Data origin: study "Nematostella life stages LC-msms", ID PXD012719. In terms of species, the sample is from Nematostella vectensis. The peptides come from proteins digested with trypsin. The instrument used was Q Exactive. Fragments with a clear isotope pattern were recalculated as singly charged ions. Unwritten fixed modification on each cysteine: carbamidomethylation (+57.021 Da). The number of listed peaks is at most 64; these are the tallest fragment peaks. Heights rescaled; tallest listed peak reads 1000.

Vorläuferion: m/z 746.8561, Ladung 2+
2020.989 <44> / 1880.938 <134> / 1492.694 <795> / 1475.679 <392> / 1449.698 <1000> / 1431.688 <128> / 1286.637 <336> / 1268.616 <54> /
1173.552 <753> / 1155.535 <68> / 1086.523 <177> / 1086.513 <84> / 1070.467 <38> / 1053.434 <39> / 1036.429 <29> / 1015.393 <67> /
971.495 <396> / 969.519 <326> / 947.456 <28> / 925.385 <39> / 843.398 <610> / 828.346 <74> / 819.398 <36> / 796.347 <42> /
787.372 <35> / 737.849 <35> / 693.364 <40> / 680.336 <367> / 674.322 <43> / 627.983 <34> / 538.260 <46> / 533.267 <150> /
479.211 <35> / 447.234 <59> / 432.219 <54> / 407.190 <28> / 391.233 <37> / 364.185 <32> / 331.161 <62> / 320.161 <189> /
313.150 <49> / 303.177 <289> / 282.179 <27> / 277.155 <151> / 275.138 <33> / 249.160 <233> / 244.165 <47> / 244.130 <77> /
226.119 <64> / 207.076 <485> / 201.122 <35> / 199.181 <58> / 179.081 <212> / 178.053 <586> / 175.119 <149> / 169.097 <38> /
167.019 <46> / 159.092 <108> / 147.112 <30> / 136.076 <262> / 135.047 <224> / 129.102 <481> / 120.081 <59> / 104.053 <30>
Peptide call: [Carbamyl]-YLSDKYFTEQR
Conf.: 90%
Formula: C67H97N17O22 | Calculated monoisotopic mass: 1491.6994 Da | Bonds covered: 10 of 10 | Neutral mass: 1491.698 Da | Order not fixed by the main ion series: none
Assignments:
2020.989 <44> (none) / 1880.938 <134> (none) / 1492.694 <795> (none) / 1475.679 <392> (none) / 1449.698 <1000> (none) / 1431.688 <128> (none) / 1286.637 <336> (y10+) / 1268.616 <54> (y10-H2O+) /
1173.552 <753> (y9+) / 1155.535 <68> (y9-H2O+) / 1086.523 <177> (y8+) / 1086.513 <84> (none) / 1070.467 <38> (none) / 1053.434 <39> (none) / 1036.429 <29> (none) / 1015.393 <67> (none) /
971.495 <396> (y7+) / 969.519 <326> (none) / 947.456 <28> (none) / 925.385 <39> (none) / 843.398 <610> (y6+) / 828.346 <74> (none) / 819.398 <36> (none) / 796.347 <42> (b6-NH3+) /
787.372 <35> (none) / 737.849 <35> (precursor-H2O++) / 693.364 <40> (none) / 680.336 <367> (y5+) / 674.322 <43> (none) / 627.983 <34> (none) / 538.260 <46> (none) / 533.267 <150> (y4+) /
479.211 <35> (none) / 447.234 <59> (none) / 432.219 <54> (y3+) / 407.190 <28> (b3+) / 391.233 <37> (none) / 364.185 <32> (none) / 331.161 <62> (int SDK) / 320.161 <189> (b2+) /
313.150 <49> (int SDK-H2O) / 303.177 <289> (y2+) / 282.179 <27> (none) / 277.155 <151> (none) / 275.138 <33> (none) / 249.160 <233> (none) / 244.165 <47> (none) / 244.130 <77> (int DK) /
226.119 <64> (none) / 207.076 <485> (b1+) / 201.122 <35> (int LS) / 199.181 <58> (none) / 179.081 <212> (a1+) / 178.053 <586> (none) / 175.119 <149> (y1+) / 169.097 <38> (none) /
167.019 <46> (none) / 159.092 <108> (none) / 147.112 <30> (none) / 136.076 <262> (Y immonium) / 135.047 <224> (none) / 129.102 <481> (none) / 120.081 <59> (F immonium) / 104.053 <30> (none)